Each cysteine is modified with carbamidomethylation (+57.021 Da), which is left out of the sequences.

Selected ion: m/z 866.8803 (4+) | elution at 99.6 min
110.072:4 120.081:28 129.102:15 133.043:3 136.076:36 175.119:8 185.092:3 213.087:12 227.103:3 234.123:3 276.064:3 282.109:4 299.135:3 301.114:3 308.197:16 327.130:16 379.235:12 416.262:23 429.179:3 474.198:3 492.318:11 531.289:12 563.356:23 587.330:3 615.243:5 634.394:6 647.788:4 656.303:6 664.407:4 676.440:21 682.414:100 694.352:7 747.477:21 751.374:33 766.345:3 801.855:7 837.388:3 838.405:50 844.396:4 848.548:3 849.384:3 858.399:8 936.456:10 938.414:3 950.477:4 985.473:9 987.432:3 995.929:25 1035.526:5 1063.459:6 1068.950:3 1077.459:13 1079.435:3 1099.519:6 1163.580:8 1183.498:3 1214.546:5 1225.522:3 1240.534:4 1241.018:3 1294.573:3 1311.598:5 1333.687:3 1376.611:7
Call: KYSNLCALCEHPEICDYPDNFSGYDGALR
ID confidence: 99%
Other contenders: -
PTMs: only the fixed ones
Chemical formula: C149H218N40O50S3
Explained intensity: 54%
Source protein: Transferrin-like domain-containing protein (GEV33_008718, A0A8J6LC27)
Location: 497-525
Taxon: Tenebrio molitor
Observed mass: 3463.492 Da
Residues the ladder does not order: K1-A7, C9-H11, P12-E13, G26-L28
What each peak is:
110.072 → imm(H)
120.081 → imm(F)
133.043 → imm(C(cam))
136.076 → imm(Y)
175.119 → y1
185.092 → int. PD-CO
213.087 → int. PD
227.103 → int. PE
276.064 → int. CD
327.130 → int. PDN
416.262 → y4
474.198 → int. PDNF
531.289 → y5
615.243 → int. PEICD
647.788 → y12-NH3^2
656.303 → y12^2
694.352 → y6
751.374 → y7
801.855 → b13^2
837.388 → b7
838.405 → y8
858.399 → b14^2
938.414 → b15^2
950.477 → b8
985.473 → y9
995.929 → b16^2
1068.950 → b17-NH3^2
1077.459 → b17^2
1099.519 → y10
1183.498 → b19^2
1214.546 → y11
1294.573 → y12-NH3
1311.598 → y12
1376.611 → b11

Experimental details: Sample from Tenebrio molitor. Recorded for this sample: material: ovary; time: 1 days post-eclosion. Proteolysis: trypsin. Fragmentation was carried out by HCD, with Q Exactive HF as the instrument.